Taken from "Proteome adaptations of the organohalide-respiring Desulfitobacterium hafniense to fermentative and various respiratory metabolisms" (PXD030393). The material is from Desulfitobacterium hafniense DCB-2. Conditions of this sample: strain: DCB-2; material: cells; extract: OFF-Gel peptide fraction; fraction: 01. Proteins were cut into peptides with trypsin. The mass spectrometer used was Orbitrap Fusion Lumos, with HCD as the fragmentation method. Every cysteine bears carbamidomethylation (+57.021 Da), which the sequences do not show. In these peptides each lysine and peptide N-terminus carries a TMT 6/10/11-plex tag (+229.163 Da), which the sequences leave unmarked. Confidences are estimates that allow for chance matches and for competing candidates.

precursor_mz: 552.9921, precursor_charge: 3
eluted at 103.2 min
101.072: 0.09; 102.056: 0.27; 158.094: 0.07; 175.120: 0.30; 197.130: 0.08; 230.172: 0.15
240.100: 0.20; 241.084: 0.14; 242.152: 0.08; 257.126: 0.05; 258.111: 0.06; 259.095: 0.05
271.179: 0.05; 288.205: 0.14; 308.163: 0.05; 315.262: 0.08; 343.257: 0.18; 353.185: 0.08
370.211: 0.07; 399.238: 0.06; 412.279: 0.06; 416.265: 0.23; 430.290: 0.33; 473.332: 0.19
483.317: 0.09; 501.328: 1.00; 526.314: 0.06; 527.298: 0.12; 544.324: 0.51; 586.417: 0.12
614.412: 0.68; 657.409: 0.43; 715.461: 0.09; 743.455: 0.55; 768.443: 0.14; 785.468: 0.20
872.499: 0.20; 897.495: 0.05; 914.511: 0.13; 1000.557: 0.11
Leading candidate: ISALEEQLQQIR
How sure: almost certain, 99%
Alternative assignments: n/a
Elemental formula: C69[13C]4H126N19[15N]O23
Cleavages seen: 11 of 11
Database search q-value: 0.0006
Organism: Homo sapiens
Neutral mass: 1655.954 Da
Termini: one end was not made by the enzyme
Peak identities:
101.072: 0.09 Q immonium; 102.056: 0.27 E immonium; 158.094: 0.07 y1-17; 175.120: 0.30 y1; 197.130: 0.08 unassigned; 230.172: 0.15 tag ion
240.100: 0.20 int EQ-18; 241.084: 0.14 int EE-18; 242.152: 0.08 int QL; 257.126: 0.05 int QQ; 258.111: 0.06 int EQ; 259.095: 0.05 int EE
271.179: 0.05 y2-17; 288.205: 0.14 y2; 308.163: 0.05 unassigned; 315.262: 0.08 a1; 343.257: 0.18 b1; 353.185: 0.08 unassigned
370.211: 0.07 int QLQ; 399.238: 0.06 y3-17; 412.279: 0.06 b2-18; 416.265: 0.23 y3; 430.290: 0.33 b2; 473.332: 0.19 a3
483.317: 0.09 b3-18; 501.328: 1.00 b3; 526.314: 0.06 y4-18; 527.298: 0.12 y4-17; 544.324: 0.51 y4; 586.417: 0.12 a4
614.412: 0.68 b4; 657.409: 0.43 y5; 715.461: 0.09 a5; 743.455: 0.55 b5; 768.443: 0.14 y6-17; 785.468: 0.20 y6
872.499: 0.20 b6; 897.495: 0.05 unassigned; 914.511: 0.13 y7; 1000.557: 0.11 b7